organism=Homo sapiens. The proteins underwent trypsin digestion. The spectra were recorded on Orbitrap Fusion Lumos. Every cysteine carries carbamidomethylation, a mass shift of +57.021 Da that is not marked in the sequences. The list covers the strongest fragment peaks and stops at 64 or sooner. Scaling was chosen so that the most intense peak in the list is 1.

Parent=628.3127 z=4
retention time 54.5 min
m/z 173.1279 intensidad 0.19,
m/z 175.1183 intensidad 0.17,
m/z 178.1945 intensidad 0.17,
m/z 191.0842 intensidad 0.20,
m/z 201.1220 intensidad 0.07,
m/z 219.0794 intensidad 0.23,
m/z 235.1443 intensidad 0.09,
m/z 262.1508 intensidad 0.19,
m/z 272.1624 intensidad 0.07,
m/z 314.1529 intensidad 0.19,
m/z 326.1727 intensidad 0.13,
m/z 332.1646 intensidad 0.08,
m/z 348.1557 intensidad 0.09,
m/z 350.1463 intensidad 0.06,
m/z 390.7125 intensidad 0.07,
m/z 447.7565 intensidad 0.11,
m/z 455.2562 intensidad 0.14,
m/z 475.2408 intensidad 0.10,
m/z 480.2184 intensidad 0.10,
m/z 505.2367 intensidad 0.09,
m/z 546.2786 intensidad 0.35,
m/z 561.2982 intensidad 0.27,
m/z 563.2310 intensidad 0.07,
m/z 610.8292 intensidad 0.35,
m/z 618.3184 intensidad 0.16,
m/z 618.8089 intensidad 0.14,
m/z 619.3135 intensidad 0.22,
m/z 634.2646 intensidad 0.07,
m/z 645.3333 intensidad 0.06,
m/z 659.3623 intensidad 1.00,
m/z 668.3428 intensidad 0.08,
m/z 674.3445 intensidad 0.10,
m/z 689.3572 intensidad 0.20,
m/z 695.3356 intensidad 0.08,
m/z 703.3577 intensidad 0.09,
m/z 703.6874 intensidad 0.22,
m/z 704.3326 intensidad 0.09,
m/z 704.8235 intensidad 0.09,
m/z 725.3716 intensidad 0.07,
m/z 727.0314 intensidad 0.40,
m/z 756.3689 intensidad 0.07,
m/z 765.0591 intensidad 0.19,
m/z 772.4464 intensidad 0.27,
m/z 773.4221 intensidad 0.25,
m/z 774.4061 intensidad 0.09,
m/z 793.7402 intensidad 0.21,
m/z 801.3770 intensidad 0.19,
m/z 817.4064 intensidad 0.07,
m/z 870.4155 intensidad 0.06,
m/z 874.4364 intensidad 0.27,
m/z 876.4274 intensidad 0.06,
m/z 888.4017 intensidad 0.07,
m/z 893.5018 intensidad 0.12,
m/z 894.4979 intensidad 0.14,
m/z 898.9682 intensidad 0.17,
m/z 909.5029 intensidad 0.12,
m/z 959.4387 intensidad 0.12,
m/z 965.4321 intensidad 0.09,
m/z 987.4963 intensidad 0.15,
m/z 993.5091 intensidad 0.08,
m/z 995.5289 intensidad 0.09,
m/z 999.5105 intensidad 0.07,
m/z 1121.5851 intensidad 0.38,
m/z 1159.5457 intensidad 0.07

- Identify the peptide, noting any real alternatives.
  MSIASSHGGHPLDVPDHIIAYHR - firm, 99%

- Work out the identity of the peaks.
  175.1183 → y1
475.2408 → y3
546.2786 → y4
659.3623 → y5
772.4464 → y6
909.5029 → y7
455.2562 → y7(2+)
1121.5851 → y9
561.2982 → y9(2+)
610.8292 → y10(2+)
668.3428 → y11(2+)
773.4221 → y13(2+)
898.9682 → y16(2+)
645.3333 → y17(3+)
674.3445 → y18(3+)
703.3577 → y19(3+)
727.0314 → y20(3+)
793.7402 → y22(3+)
219.0794 → b2
332.1646 → b3
965.4321 → b10
695.3356 → b14(2+)
801.3770 → b16(2+)
314.1529 → b3-H2O
1159.5457 → b22-H2O(2+)
191.0842 → a2
173.1279 → internal SI-CO
201.1220 → internal SI
272.1624 → internal SIA
326.1727 → internal PLD
350.1463 → internal PDH

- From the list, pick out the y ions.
  y1, y3, y4, y5, y6, y7, y9, y10, y11, y13, y16, y17, y18, y19, y20 and y22.

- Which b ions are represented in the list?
  b2, b3, b10, b14 and b16.

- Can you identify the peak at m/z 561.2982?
  At m/z 561.2982 the ion is y9(2+), which denotes the last 9 residues (PDHIIAYHR), charge 2+.

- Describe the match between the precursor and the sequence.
  Using the theoretical m/z of 628.3144, one obtains an error of -2.7 ppm.